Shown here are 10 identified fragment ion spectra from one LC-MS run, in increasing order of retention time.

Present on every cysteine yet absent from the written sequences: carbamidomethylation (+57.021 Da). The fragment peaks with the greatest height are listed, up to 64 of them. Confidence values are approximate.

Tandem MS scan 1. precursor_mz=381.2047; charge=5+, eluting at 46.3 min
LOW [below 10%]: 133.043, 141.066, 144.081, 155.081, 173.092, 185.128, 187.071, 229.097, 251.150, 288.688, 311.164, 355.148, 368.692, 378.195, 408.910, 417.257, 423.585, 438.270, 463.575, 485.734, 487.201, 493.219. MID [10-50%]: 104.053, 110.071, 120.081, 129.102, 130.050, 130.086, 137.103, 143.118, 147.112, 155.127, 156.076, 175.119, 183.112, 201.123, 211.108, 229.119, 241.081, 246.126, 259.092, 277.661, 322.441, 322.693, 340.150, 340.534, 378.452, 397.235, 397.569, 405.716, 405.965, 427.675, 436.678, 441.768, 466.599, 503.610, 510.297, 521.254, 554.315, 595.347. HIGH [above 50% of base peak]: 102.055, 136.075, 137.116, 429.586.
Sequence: EVEEEPGIHSLKHNKR, probability 0.99
Modified residues: none | Protein match: Hypoxia up-regulated protein 1 (HYOU1, Q9Y4L1)
Peak assignments: [(102.055, "a(1)"), (110.071, "H immonium"), (175.119, "y(1)"), (201.123, "a(2)"), (211.108, "b(2)-18"), (229.119, "b(2)"), (277.661, "y(4)^2"), (340.150, "b(3)-18"), (340.534, "y(8)^3"), (397.235, "y(10)^3"), (397.569, "y(10)^3 M+1"), (417.257, "y(3)"), (429.586, "y(11)^3"), (441.768, "y(7)^2"), (487.201, "b(4)"), (510.297, "y(8)^2"), (554.315, "y(4)"), (595.347, "y(10)^2")]

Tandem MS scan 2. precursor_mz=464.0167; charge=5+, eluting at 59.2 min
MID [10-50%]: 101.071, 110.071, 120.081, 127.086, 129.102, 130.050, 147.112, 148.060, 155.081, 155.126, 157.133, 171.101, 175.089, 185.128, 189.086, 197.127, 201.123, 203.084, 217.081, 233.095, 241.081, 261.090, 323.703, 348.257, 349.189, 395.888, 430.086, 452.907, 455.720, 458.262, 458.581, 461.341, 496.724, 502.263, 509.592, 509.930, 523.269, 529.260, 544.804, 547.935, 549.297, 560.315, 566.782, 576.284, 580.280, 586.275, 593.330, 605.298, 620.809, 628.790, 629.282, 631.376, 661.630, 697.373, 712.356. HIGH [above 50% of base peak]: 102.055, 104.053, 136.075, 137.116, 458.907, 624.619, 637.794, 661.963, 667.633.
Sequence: IAMEN(deam)DDGRTEEEKHSAVQR, probability 0.85
Modified residues: deamidation on N5 | Protein match: Ataxin-2-like protein (ATXN2L, Q8WWM7)
Peak assignments: [(101.071, "Q immonium"), (102.055, "E immonium"), (104.053, "M immonium"), (110.071, "H immonium"), (157.133, "a(2)"), (185.128, "b(2)"), (349.189, "y(6)^2"), (509.592, "y(13)^3"), (509.930, "y(13)^3 M+1"), (547.935, "y(14)^3"), (560.315, "y(5)"), (586.275, "y(15)^3"), (624.619, "y(16)^3"), (667.633, "y(17)^3"), (697.373, "y(6)")]

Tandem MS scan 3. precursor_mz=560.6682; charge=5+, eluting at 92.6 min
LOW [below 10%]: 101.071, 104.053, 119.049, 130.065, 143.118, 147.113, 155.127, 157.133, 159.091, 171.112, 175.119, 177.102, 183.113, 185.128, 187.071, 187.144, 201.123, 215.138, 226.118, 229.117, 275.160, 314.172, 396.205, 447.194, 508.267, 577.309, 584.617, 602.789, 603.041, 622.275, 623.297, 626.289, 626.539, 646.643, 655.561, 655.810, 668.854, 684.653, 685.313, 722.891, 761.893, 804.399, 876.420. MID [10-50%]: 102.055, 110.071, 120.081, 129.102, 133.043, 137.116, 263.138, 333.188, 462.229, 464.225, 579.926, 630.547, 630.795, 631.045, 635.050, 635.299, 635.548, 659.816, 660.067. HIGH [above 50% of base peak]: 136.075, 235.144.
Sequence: YVENNKNADNDWFRLESNKEGTR, probability 0.90
Modified residues: none | Protein match: Ubiquitin-fold modifier-conjugating enzyme 1 (UFC1, Q9Y3C8)
Peak assignments: [(102.055, "E immonium"), (120.081, "F immonium"), (136.075, "Y immonium"), (159.091, "W immonium"), (175.119, "y(1)"), (235.144, "a(2)"), (263.138, "b(2)"), (333.188, "y(3)"), (396.205, "y(7)^2"), (462.229, "y(4)"), (508.267, "y(12)^3"), (584.617, "y(14)^3"), (646.643, "y(16)^3"), (668.854, "y(11)^2"), (684.653, "y(17)^3"), (761.893, "y(12)^2"), (876.420, "y(14)^2")]

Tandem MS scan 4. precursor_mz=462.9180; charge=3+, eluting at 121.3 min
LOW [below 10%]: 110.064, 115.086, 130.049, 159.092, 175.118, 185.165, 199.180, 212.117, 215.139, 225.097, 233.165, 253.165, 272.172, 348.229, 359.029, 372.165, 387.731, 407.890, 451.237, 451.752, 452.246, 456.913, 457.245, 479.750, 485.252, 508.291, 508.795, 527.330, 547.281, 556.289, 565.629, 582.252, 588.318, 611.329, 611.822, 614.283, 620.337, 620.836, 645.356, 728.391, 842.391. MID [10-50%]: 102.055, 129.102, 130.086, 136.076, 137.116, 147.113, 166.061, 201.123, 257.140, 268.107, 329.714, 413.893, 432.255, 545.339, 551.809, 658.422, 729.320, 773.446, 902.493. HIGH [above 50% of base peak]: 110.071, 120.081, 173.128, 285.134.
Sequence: FHSLEDLIREK, probability 0.99
Modified residues: none | Protein match: Protein LRATD1 (LRATD1, Q96KN4)
Peak assignments: [(102.055, "E immonium"), (110.071, "H immonium"), (120.081, "F immonium"), (129.102, "y(1)-18"), (130.086, "y(1)-17"), (147.113, "y(1)"), (173.128, "int(SL-28)"), (201.123, "int(SL)"), (225.097, "int(HS)"), (257.140, "a(2)"), (285.134, "b(2)"), (329.714, "y(5)^2"), (372.165, "b(3)"), (413.893, "y(10)^3"), (432.255, "y(3)"), (451.752, "y(7)^2"), (456.913, "precursor-18^3"), (457.245, "precursor-17^3"), (485.252, "b(4)"), (508.291, "y(8)^2"), (527.330, "y(4)-18"), (545.339, "y(4)"), (551.809, "y(9)^2"), (556.289, "b(9)^2"), (611.329, "y(10)-18^2"), (611.822, "b(10)-18^2"), (614.283, "b(5)"), (620.337, "y(10)^2"), (620.836, "y(10)^2 M+1"), (658.422, "y(5)"), (729.320, "b(6)"), (773.446, "y(6)"), (842.391, "b(7)"), (902.493, "y(7)")]

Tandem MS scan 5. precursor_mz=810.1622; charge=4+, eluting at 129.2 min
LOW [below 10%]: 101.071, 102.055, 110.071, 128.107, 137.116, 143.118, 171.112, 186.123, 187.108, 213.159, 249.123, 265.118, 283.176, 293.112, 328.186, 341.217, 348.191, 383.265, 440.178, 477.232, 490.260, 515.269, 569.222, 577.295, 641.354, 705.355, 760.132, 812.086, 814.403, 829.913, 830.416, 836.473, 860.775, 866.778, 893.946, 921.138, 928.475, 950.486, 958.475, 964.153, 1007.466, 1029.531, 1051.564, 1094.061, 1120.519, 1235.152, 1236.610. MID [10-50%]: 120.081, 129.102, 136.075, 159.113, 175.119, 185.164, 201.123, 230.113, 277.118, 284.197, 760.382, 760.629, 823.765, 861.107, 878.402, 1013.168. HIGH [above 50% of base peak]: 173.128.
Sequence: SIFEYEPGKSSILQHERPASLYQSSIDR, probability 0.99
Modified residues: none | Protein match: Sorbin and SH3 domain-containing protein 2 (SORBS2, O94875)
Peak assignments: [(101.071, "Q immonium"), (102.055, "E immonium"), (110.071, "H immonium"), (120.081, "F immonium"), (136.075, "Y immonium"), (173.128, "a(2)"), (175.119, "y(1)"), (186.123, "int(GK)"), (201.123, "b(2)"), (249.123, "int(FE-28)"), (265.118, "int(EY-28)"), (277.118, "int(FE)"), (283.176, "int(PGK)"), (293.112, "int(EY)"), (348.191, "b(3)"), (440.178, "int(FEY)"), (477.232, "b(4)"), (490.260, "y(4)"), (569.222, "int(FEYE)"), (577.295, "y(5)"), (705.355, "y(6)"), (760.132, "y(26)^4"), (760.382, "y(26)^4 M+1"), (760.629, "y(26)^4 M+2"), (823.765, "y(22)^3"), (829.913, "y(14)^2"), (830.416, "y(14)^2 M+1"), (866.778, "y(23)^3"), (893.946, "y(15)^2"), (921.138, "y(24)^3"), (950.486, "y(16)^2"), (964.153, "y(25)^3"), (1013.168, "y(26)^3"), (1094.061, "y(19)^2"), (1120.519, "b(10)-18"), (1235.152, "y(22)^2"), (1236.610, "y(11)")]

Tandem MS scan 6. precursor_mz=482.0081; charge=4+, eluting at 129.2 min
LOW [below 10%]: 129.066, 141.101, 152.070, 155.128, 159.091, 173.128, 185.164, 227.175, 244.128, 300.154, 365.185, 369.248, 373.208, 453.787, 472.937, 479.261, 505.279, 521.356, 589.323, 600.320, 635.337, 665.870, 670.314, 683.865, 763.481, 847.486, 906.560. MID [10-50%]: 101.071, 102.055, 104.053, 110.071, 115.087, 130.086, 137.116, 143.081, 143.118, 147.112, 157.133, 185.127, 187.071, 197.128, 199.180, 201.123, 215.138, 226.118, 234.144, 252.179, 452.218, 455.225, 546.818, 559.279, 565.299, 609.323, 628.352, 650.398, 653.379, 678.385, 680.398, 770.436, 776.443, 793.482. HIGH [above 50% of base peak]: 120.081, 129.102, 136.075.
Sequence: KNPDSQYGELIEKYIK, probability 0.90
Modified residues: none | Protein match: UMP-CMP kinase (CMPK1, P30085)
Peak assignments: [(101.071, "Q immonium"), (102.055, "E immonium"), (129.102, "y(1)-18"), (130.086, "y(1)-17"), (136.075, "Y immonium"), (147.112, "y(1)"), (226.118, "b(2)-17"), (300.154, "int(GEL)"), (453.787, "y(7)^2"), (455.225, "b(4)"), (546.818, "y(9)^2"), (628.352, "y(10)^2"), (670.314, "b(6)"), (680.398, "y(5)"), (683.865, "y(11)-17^2"), (793.482, "y(6)"), (906.560, "y(7)")]

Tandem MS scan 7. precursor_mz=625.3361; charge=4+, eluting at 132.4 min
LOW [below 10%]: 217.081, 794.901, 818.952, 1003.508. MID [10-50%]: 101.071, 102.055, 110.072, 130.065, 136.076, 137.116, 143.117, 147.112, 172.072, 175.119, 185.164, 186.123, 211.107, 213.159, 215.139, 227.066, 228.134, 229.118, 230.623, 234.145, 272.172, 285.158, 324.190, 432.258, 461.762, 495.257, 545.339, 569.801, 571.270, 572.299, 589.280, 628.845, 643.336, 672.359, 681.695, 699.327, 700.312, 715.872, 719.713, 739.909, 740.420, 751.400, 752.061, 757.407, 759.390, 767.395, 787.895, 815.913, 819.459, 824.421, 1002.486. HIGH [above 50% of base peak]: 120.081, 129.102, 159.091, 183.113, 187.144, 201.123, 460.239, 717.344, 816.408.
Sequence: EVLNGLGKVTEKDIWVQEPESK, probability 0.99
Modified residues: none | Protein match: Amine oxidase [flavin-containing] A (MAOA, P21397)
Peak assignments: [(101.071, "Q immonium"), (102.055, "a(1)"), (129.102, "y(1)-18"), (147.112, "y(1)"), (159.091, "W immonium"), (172.072, "int(NG)"), (185.164, "int(VL-28)"), (186.123, "int(GK)"), (201.123, "a(2)"), (211.107, "b(2)-18"), (213.159, "int(VL)"), (217.081, "int(ES)"), (228.134, "int(LN)"), (229.118, "b(2)"), (230.623, "y(4)^2"), (234.145, "y(2)"), (324.190, "b(3)-18"), (460.239, "y(4)"), (495.257, "b(5)-18"), (571.270, "y(5)-18"), (589.280, "y(5)"), (681.695, "y(18)^3"), (699.327, "y(6)-18"), (700.312, "y(6)-17"), (717.344, "y(6)"), (719.713, "y(19)^3"), (739.909, "b(14)-18^2"), (757.407, "y(20)^3"), (794.901, "y(13)^2"), (816.408, "y(7)"), (1002.486, "y(8)")]

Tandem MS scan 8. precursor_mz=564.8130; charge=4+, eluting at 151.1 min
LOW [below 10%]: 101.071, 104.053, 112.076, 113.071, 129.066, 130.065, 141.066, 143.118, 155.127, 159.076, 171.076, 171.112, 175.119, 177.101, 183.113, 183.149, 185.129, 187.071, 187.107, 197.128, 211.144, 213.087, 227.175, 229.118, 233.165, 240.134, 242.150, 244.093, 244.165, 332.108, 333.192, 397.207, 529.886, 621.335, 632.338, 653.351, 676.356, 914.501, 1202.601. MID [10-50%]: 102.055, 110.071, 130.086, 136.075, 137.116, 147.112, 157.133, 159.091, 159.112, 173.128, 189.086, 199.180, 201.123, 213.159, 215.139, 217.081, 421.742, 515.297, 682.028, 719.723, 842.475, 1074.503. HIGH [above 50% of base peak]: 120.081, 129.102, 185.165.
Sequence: VLSEDAIRTATEKPLGELWK, probability 0.90
Modified residues: none | Protein match: Thymidylate kinase (DTYMK, P23919)
Peak assignments: [(102.055, "E immonium"), (129.102, "y(1)-18"), (130.086, "y(1)-17"), (147.112, "y(1)"), (159.091, "W immonium"), (185.165, "a(2)"), (213.159, "b(2)"), (332.108, "int(SED)"), (333.192, "y(2)"), (397.207, "int(PLGE)"), (421.742, "y(7)^2"), (632.338, "y(5)"), (682.028, "y(18)^3"), (719.723, "y(19)^3"), (842.475, "y(7)"), (914.501, "y(16)^2")]

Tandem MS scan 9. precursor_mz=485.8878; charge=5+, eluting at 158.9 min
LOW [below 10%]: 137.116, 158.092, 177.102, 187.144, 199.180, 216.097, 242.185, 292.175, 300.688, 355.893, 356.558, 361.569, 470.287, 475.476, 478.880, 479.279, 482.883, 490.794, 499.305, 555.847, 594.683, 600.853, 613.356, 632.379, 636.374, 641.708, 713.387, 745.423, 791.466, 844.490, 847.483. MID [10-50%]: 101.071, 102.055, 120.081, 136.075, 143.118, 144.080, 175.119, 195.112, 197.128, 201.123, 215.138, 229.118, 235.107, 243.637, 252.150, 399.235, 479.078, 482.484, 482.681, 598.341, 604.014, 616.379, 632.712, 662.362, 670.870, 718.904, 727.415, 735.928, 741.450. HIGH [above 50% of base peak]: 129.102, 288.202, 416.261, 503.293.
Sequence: KKEELLKQLDDLKVELSQLR, probability 0.99
Modified residues: none | Protein match: Large ribosomal subunit protein uL29 (RPL35, P42766)
Peak assignments: [(101.071, "Q immonium"), (102.055, "E immonium"), (129.102, "b(2)^2"), (158.092, "y(1)-17"), (175.119, "y(1)"), (201.123, "int(LS)"), (216.097, "int(SQ)"), (229.118, "int(LD)"), (242.185, "int(LK)"), (243.637, "y(4)-17^2"), (252.150, "y(4)^2"), (288.202, "y(2)"), (399.235, "y(3)-17"), (416.261, "y(3)"), (482.484, "precursor-17^5"), (482.681, "precursor-17^5 M+1"), (482.883, "precursor-17^5 M+2"), (490.794, "b(8)-17^2"), (499.305, "b(8)^2"), (503.293, "y(4)"), (555.847, "b(9)^2"), (600.853, "y(10)^2"), (604.014, "b(15)^3"), (613.356, "b(10)^2"), (616.379, "y(5)"), (641.708, "b(16)^3"), (662.362, "b(11)-17^2"), (670.870, "b(11)^2"), (718.904, "b(12)-17^2"), (727.415, "b(12)^2"), (741.450, "b(6)"), (745.423, "y(6)"), (791.466, "b(13)^2"), (844.490, "y(7)")]

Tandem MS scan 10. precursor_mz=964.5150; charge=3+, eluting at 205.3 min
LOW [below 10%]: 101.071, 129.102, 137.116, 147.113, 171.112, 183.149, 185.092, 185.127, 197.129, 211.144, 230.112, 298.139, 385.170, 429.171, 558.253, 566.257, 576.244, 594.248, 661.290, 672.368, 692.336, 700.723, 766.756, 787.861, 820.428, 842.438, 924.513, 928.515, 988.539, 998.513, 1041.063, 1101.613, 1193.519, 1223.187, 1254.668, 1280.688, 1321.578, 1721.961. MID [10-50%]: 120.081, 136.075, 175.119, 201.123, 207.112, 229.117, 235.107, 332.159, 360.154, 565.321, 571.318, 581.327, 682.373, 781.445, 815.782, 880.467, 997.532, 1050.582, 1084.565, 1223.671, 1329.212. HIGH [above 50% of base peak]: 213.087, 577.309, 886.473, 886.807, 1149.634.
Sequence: SFPDFPTPGVVFRDISPVLKDPASFR, probability 0.90
Modified residues: none | Protein match: Adenine phosphoribosyltransferase (APRT, P07741)
Peak assignments: [(120.081, "F immonium"), (175.119, "y(1)"), (207.112, "a(2)"), (235.107, "b(2)"), (332.159, "b(3)"), (360.154, "int(FPD)"), (429.171, "b(4)-18"), (558.253, "int(PDFPT)"), (565.321, "y(10)^2"), (576.244, "b(5)-18"), (577.309, "y(5)"), (692.336, "y(6)"), (820.428, "y(7)"), (886.473, "y(24)^3"), (886.807, "y(24)^3 M+1"), (1050.582, "y(19)^2"), (1149.634, "y(21)^2"), (1280.688, "y(23)^2"), (1329.212, "y(24)^2")]

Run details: Organism of origin: Homo sapiens. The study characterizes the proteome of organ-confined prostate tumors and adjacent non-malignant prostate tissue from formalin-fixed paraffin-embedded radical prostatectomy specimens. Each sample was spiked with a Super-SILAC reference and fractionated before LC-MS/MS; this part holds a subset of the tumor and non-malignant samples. The sample: material: prostate tissue (FFPE radical prostatectomy); extract: whole cell protein extract, SAX fractionated; method: Super-SILAC spike-in reference, Q Exactive. The proteins had been digested by trypsin. Ions fragmented via HCD.